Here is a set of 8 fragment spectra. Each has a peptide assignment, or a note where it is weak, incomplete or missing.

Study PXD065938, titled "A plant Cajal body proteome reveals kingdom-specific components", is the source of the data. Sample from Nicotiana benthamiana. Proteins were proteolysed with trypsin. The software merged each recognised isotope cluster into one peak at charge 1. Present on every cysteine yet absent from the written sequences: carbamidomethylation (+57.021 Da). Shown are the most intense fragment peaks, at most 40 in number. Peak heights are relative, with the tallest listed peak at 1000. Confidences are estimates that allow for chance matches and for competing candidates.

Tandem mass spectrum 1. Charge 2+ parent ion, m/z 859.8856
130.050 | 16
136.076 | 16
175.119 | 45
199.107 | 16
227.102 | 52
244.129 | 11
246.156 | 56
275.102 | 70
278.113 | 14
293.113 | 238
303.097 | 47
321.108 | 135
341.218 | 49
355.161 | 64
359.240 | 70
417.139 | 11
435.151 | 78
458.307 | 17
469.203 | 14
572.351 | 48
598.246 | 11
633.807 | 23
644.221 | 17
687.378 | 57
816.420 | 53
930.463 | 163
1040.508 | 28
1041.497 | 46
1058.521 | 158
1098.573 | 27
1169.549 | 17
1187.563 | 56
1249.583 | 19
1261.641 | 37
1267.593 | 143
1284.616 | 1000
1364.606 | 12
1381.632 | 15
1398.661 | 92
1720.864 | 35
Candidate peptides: {"[Acetyl]-DYNPEQNEDNVLAR": 0.75}
Peaks accounted for:
130.050 | 16 [a1+]
136.076 | 16 [immonium Y]
175.119 | 45 [y1+]
199.107 | 16 [PE-CO internal]
227.102 | 52 [PE internal]
244.129 | 11 [unknown]
246.156 | 56 [y2+]
275.102 | 70 [unknown]
278.113 | 14 [YN internal]
293.113 | 238 [a2+]
303.097 | 47 [b2-H2O+]
321.108 | 135 [b2+]
341.218 | 49 [unknown]
355.161 | 64 [PEQ internal]
359.240 | 70 [y3+]
417.139 | 11 [b3-H2O+]
435.151 | 78 [b3+]
458.307 | 17 [y4+]
469.203 | 14 [NPEQ internal]
572.351 | 48 [y5+]
598.246 | 11 [PEQNE internal]
633.807 | 23 [y11-H2O++]
644.221 | 17 [b5-NH3+]
687.378 | 57 [y6+]
816.420 | 53 [y7+]
930.463 | 163 [y8+]
1040.508 | 28 [y9-H2O+]
1041.497 | 46 [y9-NH3+]
1058.521 | 158 [y9+]
1098.573 | 27 [unknown]
1169.549 | 17 [y10-H2O+]
1187.563 | 56 [y10+]
1249.583 | 19 [unknown]
1261.641 | 37 [unknown]
1267.593 | 143 [y11-NH3+]
1284.616 | 1000 [y11+]
1364.606 | 12 [unknown]
1381.632 | 15 [y12-NH3+]
1398.661 | 92 [y12+]
1720.864 | 35 [unknown]

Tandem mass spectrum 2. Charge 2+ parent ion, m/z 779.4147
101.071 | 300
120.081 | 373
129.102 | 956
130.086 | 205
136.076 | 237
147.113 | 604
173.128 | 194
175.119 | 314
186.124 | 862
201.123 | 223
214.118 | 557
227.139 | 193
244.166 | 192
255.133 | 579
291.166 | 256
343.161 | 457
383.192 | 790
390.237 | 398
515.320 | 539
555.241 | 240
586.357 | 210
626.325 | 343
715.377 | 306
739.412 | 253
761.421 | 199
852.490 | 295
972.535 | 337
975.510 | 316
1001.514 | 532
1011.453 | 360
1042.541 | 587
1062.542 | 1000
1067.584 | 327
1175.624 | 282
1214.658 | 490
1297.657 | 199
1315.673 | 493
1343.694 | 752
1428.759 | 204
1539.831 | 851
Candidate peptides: {"NVEFSQLIVDHQK isolated at M+1": 0.90}
Share of listed intensity explained: 40%
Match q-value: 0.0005
Peaks accounted for:
101.071 | 300 [immonium Q]
120.081 | 373 [immonium F]
129.102 | 956 [y1-H2O+]
130.086 | 205 [y1-NH3+]
136.076 | 237 [unknown]
147.113 | 604 [y1+]
173.128 | 194 [unknown]
175.119 | 314 [unknown]
186.124 | 862 [a2+]
201.123 | 223 [unknown]
214.118 | 557 [b2+]
227.139 | 193 [unknown]
244.166 | 192 [unknown]
255.133 | 579 [unknown]
291.166 | 256 [unknown]
343.161 | 457 [b3+]
383.192 | 790 [unknown]
390.237 | 398 [unknown]
515.320 | 539 [unknown]
555.241 | 240 [unknown]
586.357 | 210 [unknown]
626.325 | 343 [y5+]
715.377 | 306 [unknown]
739.412 | 253 [y6+]
761.421 | 199 [unknown]
852.490 | 295 [y7+]
972.535 | 337 [unknown]
975.510 | 316 [unknown]
1001.514 | 532 [unknown]
1011.453 | 360 [unknown]
1042.541 | 587 [unknown]
1062.542 | 1000 [unknown]
1067.584 | 327 [y9+]
1175.624 | 282 [unknown]
1214.658 | 490 [y10+]
1297.657 | 199 [unknown]
1315.673 | 493 [unknown]
1343.694 | 752 [y11+]
1428.759 | 204 [unknown]
1539.831 | 851 [unknown]

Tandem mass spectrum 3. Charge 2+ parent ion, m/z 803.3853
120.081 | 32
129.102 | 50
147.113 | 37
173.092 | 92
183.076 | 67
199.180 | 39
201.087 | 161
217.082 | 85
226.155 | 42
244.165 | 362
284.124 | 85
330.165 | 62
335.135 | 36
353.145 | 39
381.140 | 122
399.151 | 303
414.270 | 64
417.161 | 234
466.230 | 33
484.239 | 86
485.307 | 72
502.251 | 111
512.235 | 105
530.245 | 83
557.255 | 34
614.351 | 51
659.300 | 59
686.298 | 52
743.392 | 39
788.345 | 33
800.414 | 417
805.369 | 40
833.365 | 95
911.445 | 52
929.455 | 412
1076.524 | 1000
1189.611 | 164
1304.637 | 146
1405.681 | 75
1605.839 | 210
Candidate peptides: {"EATDIFEGEEAGLPK": 0.75}
Peaks accounted for:
120.081 | 32 [immonium F]
129.102 | 50 [y1-H2O+]
147.113 | 37 [y1+]
173.092 | 92 [a2+]
183.076 | 67 [b2-H2O+]
199.180 | 39 [unknown]
201.087 | 161 [b2+]
217.082 | 85 [TD internal]
226.155 | 42 [y2-H2O+]
244.165 | 362 [y2+]
284.124 | 85 [b3-H2O+]
330.165 | 62 [TDI internal]
335.135 | 36 [unknown]
353.145 | 39 [unknown]
381.140 | 122 [unknown]
399.151 | 303 [b4-H2O+]
414.270 | 64 [y4+]
417.161 | 234 [b4+]
466.230 | 33 [unknown]
484.239 | 86 [unknown]
485.307 | 72 [y5+]
502.251 | 111 [a5+]
512.235 | 105 [b5-H2O+]
530.245 | 83 [b5+]
557.255 | 34 [unknown]
614.351 | 51 [y6+]
659.300 | 59 [b6-H2O+]
686.298 | 52 [unknown]
743.392 | 39 [y7+]
788.345 | 33 [b7-H2O+]
800.414 | 417 [y8+]
805.369 | 40 [unknown]
833.365 | 95 [unknown]
911.445 | 52 [y9-H2O+]
929.455 | 412 [y9+]
1076.524 | 1000 [y10+]
1189.611 | 164 [y11+]
1304.637 | 146 [y12+]
1405.681 | 75 [y13+]
1605.839 | 210 [unknown]

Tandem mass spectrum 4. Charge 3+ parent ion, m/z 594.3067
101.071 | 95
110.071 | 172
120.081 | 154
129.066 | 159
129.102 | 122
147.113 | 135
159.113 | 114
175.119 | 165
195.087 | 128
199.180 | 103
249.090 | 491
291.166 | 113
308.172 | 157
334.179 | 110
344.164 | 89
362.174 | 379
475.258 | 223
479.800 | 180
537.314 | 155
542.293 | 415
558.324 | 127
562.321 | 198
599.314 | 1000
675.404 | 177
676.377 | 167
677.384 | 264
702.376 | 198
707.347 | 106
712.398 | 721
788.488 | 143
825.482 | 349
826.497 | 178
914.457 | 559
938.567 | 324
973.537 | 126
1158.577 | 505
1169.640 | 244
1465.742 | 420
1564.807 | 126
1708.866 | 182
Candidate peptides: {"AGSVLGHPFPDSGPAVGSK isolated at M+1": 0.99}
Share of listed intensity explained: 33%
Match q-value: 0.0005
From protein: Uncharacterized protein LOC104237273 (LOC104237273, A0A1U7XRZ9)
Peaks accounted for:
101.071 | 95 [a2+]
110.071 | 172 [immonium H]
120.081 | 154 [immonium F]
129.066 | 159 [b2+]
129.102 | 122 [y1-H2O+]
147.113 | 135 [y1+]
159.113 | 114 [unknown]
175.119 | 165 [unknown]
195.087 | 128 [unknown]
199.180 | 103 [unknown]
249.090 | 491 [unknown]
291.166 | 113 [y3+]
308.172 | 157 [LGH internal]
334.179 | 110 [unknown]
344.164 | 89 [unknown]
362.174 | 379 [unknown]
475.258 | 223 [unknown]
479.800 | 180 [unknown]
537.314 | 155 [unknown]
542.293 | 415 [unknown]
558.324 | 127 [y6+]
562.321 | 198 [unknown]
599.314 | 1000 [unknown]
675.404 | 177 [unknown]
676.377 | 167 [unknown]
677.384 | 264 [unknown]
702.376 | 198 [y8+]
707.347 | 106 [unknown]
712.398 | 721 [unknown]
788.488 | 143 [unknown]
825.482 | 349 [unknown]
826.497 | 178 [unknown]
914.457 | 559 [y10+]
938.567 | 324 [unknown]
973.537 | 126 [unknown]
1158.577 | 505 [y12+]
1169.640 | 244 [unknown]
1465.742 | 420 [y15+]
1564.807 | 126 [y16+]
1708.866 | 182 [y18+]

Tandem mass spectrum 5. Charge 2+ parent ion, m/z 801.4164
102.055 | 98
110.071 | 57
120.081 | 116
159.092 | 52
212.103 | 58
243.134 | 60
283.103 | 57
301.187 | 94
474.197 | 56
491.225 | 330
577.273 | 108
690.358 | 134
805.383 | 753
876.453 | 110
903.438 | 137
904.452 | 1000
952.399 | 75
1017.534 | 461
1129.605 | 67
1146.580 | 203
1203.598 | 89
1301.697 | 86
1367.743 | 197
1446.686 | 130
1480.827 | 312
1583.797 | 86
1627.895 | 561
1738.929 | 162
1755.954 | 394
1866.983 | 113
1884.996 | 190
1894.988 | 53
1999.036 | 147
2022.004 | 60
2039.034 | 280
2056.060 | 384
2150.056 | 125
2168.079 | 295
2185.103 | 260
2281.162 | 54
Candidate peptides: not identified

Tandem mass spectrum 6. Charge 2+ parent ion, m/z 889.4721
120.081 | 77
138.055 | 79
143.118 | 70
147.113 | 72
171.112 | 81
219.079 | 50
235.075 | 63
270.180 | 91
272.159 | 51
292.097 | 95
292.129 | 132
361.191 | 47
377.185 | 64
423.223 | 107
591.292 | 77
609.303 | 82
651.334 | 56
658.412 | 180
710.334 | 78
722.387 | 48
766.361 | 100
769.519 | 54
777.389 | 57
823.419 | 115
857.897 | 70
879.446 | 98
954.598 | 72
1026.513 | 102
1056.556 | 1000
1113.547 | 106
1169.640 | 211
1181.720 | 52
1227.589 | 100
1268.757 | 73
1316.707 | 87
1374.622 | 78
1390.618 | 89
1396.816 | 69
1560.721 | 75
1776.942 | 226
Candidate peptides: {"GLTW[Trp->Kynurenin]FIPADDPTLISK": 0.40}
Peaks accounted for:
120.081 | 77 [immonium F]
138.055 | 79 [unknown]
143.118 | 70 [a2+]
147.113 | 72 [y1+]
171.112 | 81 [b2+]
219.079 | 50 [unknown]
235.075 | 63 [unknown]
270.180 | 91 [unknown]
272.159 | 51 [b3+]
292.097 | 95 [unknown]
292.129 | 132 [TW[Trp->Kynurenin] internal]
361.191 | 47 [unknown]
377.185 | 64 [unknown]
423.223 | 107 [unknown]
591.292 | 77 [b5-H2O+]
609.303 | 82 [b5+]
651.334 | 56 [unknown]
658.412 | 180 [y6+]
710.334 | 78 [unknown]
722.387 | 48 [b6+]
766.361 | 100 [unknown]
769.519 | 54 [unknown]
777.389 | 57 [unknown]
823.419 | 115 [unknown]
857.897 | 70 [unknown]
879.446 | 98 [unknown]
954.598 | 72 [unknown]
1026.513 | 102 [unknown]
1056.556 | 1000 [y10+]
1113.547 | 106 [unknown]
1169.640 | 211 [y11+]
1181.720 | 52 [unknown]
1227.589 | 100 [unknown]
1268.757 | 73 [unknown]
1316.707 | 87 [y12+]
1374.622 | 78 [unknown]
1390.618 | 89 [unknown]
1396.816 | 69 [unknown]
1560.721 | 75 [unknown]
1776.942 | 226 [unknown]

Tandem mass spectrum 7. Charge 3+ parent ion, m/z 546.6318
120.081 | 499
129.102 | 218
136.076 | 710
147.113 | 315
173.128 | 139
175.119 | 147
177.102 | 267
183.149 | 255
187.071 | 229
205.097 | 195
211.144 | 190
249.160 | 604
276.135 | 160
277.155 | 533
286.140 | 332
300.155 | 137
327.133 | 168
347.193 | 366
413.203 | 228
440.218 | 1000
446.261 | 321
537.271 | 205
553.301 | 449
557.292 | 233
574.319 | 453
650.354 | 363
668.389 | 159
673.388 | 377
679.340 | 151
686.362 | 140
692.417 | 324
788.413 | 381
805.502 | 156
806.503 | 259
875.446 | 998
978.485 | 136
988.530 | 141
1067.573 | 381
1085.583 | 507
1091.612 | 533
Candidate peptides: {"IYYLPLSDVQVAEK": 0.75}
Peaks accounted for:
120.081 | 499 [unknown]
129.102 | 218 [y1-H2O+]
136.076 | 710 [immonium Y]
147.113 | 315 [y1+]
173.128 | 139 [unknown]
175.119 | 147 [unknown]
177.102 | 267 [unknown]
183.149 | 255 [LP-CO internal]
187.071 | 229 [unknown]
205.097 | 195 [unknown]
211.144 | 190 [LP internal]
249.160 | 604 [a2+]
276.135 | 160 [unknown]
277.155 | 533 [b2+]
286.140 | 332 [unknown]
300.155 | 137 [VAE internal]
327.133 | 168 [YY internal]
347.193 | 366 [y3+]
413.203 | 228 [PLSD internal]
440.218 | 1000 [b3+]
446.261 | 321 [y4+]
537.271 | 205 [YYLP internal]
553.301 | 449 [b4+]
557.292 | 233 [y5-NH3+]
574.319 | 453 [y5+]
650.354 | 363 [b5+]
668.389 | 159 [unknown]
673.388 | 377 [y6+]
679.340 | 151 [unknown]
686.362 | 140 [unknown]
692.417 | 324 [unknown]
788.413 | 381 [y7+]
805.502 | 156 [unknown]
806.503 | 259 [unknown]
875.446 | 998 [y8+]
978.485 | 136 [unknown]
988.530 | 141 [y9+]
1067.573 | 381 [y10-H2O+]
1085.583 | 507 [y10+]
1091.612 | 533 [unknown]

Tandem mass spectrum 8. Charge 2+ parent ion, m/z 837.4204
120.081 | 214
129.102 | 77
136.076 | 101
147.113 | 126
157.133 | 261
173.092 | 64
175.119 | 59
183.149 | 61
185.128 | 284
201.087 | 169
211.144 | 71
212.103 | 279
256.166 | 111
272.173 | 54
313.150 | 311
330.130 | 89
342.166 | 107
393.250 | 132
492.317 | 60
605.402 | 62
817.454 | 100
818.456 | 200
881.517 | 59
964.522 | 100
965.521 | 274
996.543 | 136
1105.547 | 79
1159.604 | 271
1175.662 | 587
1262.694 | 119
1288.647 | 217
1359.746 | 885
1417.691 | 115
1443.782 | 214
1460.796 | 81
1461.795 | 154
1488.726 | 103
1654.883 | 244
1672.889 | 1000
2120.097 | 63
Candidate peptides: {"ALAEEYDFELVFVK isolated at M+1": 0.90}
Share of listed intensity explained: 31%
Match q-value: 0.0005
Peaks accounted for:
120.081 | 214 [immonium F]
129.102 | 77 [y1-H2O+]
136.076 | 101 [immonium Y]
147.113 | 126 [y1+]
157.133 | 261 [a2+]
173.092 | 64 [unknown]
175.119 | 59 [unknown]
183.149 | 61 [unknown]
185.128 | 284 [b2+]
201.087 | 169 [unknown]
211.144 | 71 [unknown]
212.103 | 279 [unknown]
256.166 | 111 [b3+]
272.173 | 54 [unknown]
313.150 | 311 [unknown]
330.130 | 89 [AEE internal]
342.166 | 107 [unknown]
393.250 | 132 [y3+]
492.317 | 60 [y4+]
605.402 | 62 [y5+]
817.454 | 100 [unknown]
818.456 | 200 [unknown]
881.517 | 59 [y7+]
964.522 | 100 [unknown]
965.521 | 274 [unknown]
996.543 | 136 [y8+]
1105.547 | 79 [unknown]
1159.604 | 271 [y9+]
1175.662 | 587 [unknown]
1262.694 | 119 [unknown]
1288.647 | 217 [y10+]
1359.746 | 885 [unknown]
1417.691 | 115 [y11+]
1443.782 | 214 [unknown]
1460.796 | 81 [unknown]
1461.795 | 154 [unknown]
1488.726 | 103 [y12+]
1654.883 | 244 [unknown]
1672.889 | 1000 [unknown]
2120.097 | 63 [unknown]